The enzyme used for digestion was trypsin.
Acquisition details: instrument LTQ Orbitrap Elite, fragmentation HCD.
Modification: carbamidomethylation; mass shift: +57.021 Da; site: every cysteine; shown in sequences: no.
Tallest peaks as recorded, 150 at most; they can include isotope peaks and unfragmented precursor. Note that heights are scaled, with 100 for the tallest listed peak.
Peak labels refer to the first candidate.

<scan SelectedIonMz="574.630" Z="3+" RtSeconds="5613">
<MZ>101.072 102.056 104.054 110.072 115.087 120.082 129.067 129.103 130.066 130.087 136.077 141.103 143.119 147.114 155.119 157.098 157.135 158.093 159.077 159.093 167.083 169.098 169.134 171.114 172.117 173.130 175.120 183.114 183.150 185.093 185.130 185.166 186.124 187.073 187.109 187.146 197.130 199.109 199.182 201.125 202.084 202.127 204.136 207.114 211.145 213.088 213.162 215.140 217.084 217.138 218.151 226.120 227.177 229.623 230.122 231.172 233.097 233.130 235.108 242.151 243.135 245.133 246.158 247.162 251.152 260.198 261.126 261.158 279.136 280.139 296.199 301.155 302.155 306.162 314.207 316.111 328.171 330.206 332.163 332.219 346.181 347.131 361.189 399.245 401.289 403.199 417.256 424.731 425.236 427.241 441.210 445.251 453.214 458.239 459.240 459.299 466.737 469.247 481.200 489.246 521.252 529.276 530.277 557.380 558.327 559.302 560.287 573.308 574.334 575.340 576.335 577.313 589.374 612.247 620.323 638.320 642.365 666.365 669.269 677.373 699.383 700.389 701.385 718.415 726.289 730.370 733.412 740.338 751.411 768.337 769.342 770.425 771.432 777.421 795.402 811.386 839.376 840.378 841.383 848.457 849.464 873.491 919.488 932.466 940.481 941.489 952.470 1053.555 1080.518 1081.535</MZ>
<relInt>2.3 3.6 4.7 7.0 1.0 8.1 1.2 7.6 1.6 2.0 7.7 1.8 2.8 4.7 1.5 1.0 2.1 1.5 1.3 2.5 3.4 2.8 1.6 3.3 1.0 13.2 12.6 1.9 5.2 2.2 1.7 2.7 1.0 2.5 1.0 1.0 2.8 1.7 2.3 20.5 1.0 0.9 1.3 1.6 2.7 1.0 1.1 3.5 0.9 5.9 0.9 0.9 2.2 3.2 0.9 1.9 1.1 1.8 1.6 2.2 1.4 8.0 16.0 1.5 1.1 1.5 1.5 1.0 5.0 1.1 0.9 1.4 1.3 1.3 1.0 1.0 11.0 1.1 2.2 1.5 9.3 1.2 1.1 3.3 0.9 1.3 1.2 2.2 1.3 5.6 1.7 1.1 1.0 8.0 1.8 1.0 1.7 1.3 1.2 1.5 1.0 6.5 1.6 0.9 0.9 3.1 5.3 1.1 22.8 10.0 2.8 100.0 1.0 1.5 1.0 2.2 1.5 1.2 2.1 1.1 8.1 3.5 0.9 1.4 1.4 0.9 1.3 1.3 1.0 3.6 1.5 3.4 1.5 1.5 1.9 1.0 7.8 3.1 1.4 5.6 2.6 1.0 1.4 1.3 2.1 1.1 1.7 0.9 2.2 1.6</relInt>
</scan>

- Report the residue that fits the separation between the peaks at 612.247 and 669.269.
  The spacing of 57.022 matches glycine (G), whose residue mass is 57.021.

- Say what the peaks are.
  175.120 (y1 +R); 246.158 (y2 +A); 361.189 (y3 +D); 458.239 (y4 +P); 229.623 (y4(2+)); 529.276 (y5 +A); 642.365 (y6 +L); 699.383 (y7 +G); 770.425 (y8 +A); 481.200 (b4); 612.247 (b5 +M); 669.269 (b6 +G); 768.337 (b7 +V); 839.376 (b8 +A); 952.470 (b9 +L); 1080.518 (b11 +AG); 158.093 (y1-NH3); 441.210 (y4-NH3); 201.125 (a2); 453.214 (a4); 811.386 (a8); 242.151 (int. LAG); 104.054 (imm. M); 110.072 (imm. H); 202.127 (a2+i); 230.122 (y4(2+)+i); 247.162 (y2+i); 459.240 (y4+i); 530.277 (y5+i); 700.389 (y7+i); 769.342 (b7+i); 771.432 (y8+i); 840.378 (b8+i); 841.383 (b8+2i)

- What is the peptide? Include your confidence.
  IDDHMGVALAGLAPDAR
How sure: firm